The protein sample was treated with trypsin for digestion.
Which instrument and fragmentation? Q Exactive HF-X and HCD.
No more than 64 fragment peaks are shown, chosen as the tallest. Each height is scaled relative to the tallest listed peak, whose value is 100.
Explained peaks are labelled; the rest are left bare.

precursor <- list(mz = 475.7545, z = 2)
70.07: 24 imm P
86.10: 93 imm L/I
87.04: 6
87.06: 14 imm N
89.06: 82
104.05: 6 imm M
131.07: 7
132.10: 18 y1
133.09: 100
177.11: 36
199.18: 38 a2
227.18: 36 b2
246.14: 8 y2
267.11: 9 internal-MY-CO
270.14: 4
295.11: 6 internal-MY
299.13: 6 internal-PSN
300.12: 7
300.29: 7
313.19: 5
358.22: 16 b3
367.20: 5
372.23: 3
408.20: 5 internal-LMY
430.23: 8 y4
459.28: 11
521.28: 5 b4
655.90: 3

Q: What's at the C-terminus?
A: It is leucine or isoleucine (L/I).

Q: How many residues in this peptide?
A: Its length is 8 residues.

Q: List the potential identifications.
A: ILMYPSNI
Est. probability: 0.99
Also possible: none

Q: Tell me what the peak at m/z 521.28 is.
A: That's b4 at m/z 521.28, in other words the first 4 residues (ILMY), charge 1+.